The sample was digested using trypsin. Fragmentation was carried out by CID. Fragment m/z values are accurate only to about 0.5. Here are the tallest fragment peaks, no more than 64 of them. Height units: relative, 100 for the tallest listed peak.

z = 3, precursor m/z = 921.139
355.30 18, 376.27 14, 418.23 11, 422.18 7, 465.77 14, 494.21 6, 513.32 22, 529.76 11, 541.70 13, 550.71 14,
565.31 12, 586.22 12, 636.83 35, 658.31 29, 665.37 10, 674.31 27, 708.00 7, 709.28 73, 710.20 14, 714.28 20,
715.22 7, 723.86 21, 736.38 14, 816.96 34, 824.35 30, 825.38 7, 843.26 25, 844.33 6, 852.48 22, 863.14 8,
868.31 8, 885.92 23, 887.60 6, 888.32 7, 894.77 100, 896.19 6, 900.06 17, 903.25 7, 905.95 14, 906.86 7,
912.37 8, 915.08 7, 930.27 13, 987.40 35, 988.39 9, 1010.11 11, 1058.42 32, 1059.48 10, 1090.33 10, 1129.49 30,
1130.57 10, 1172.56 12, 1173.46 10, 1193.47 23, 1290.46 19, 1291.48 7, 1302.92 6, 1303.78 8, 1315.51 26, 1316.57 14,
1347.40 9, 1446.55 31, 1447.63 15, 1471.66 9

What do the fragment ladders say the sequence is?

The precursor at m/z 921.139, charge 3+, has a neutral mass of 2760.395 Da.

y series, C-terminal residue first, counted from water plus a proton (19.018):
y1 376.27: +357.25 = K(+229.16)
y2 513.32: +137.05 = H
y4 709.28: +195.96 = a mass that would fit P + V
y5 824.35: +115.07 = D
y6 987.40: +163.05 = Y
y7 1058.42: +71.02 = A
y8 1129.49: +71.07 = A
y9 1315.51: +186.02 = W
y ion 1471.66: +156.15 = a mass that would fit R, or G + V
From the last y ion to the intact peptide (MH+): 1289.74 = an open gap

b ions, from the N-terminus, starting at a proton (1.007):
b2 418.23: +417.22 = a mass that would fit G + M, or S + T, after taking off the terminal +229.16
b4 586.22: +167.99 = a mass that would fit A + P
b5 714.28: +128.06 = Q
b6 843.26: +128.98 = E
b7 930.27: +87.01 = S
b8 1090.33: +160.06 = C(+57.02)
b10 1290.46: +200.13 = a mass that would fit A + E, or L/I + S, or T + V
b11 1347.40: +56.94 = G
b12 1446.55: +99.15 = V

That gives [417.22][167.99]QESC[Carbamidomethyl][200.13]GVWAAYD[195.96]HK[TMT6plex]; these steps do not settle the rest.

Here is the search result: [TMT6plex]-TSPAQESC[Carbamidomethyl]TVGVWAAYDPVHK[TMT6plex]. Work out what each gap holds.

[TMT6plex]-TS accounts for the 417.22 gap (calc. 417.243).
PA accounts for the 167.99 gap (calc. 168.090).
TV accounts for the 200.13 gap (calc. 200.116).
PV accounts for the 195.96 gap (calc. 196.121).
The whole peptide comes to 2760.395 Da, against 2760.395 measured.

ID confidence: 0.99
Labelled peaks:
355.30  y4²⁺
376.27  y1
418.23  b2
422.18  b6²⁺
494.21  y6²⁺
513.32  y2
529.76  y7²⁺
565.31  y8²⁺
586.22  b4
636.83  b10-H2O²⁺
658.31  y9²⁺
665.37  b11-H2O²⁺
674.31  b11²⁺
708.00  y10²⁺
709.28  y4
710.20  y4+i
714.28  b5
715.22  b5+i
723.86  b12²⁺
736.38  y11²⁺
816.96  b13²⁺
824.35  y5
843.26  b6
844.33  b6+i
852.48  b14²⁺
888.32  b15²⁺
912.37  b7-H2O
915.08  precursor-H2O³⁺
930.27  b7
987.40  y6
988.39  y6+i
1058.42  y7
1059.48  y7+i
1090.33  b8
1129.49  y8
1130.57  y8+i
1172.56  y19²⁺
1193.47  b20²⁺
1290.46  b10
1291.48  b10+i
1315.51  y9
1316.57  y9+i
1347.40  b11
1446.55  b12
1447.63  b12+i
1471.66  y11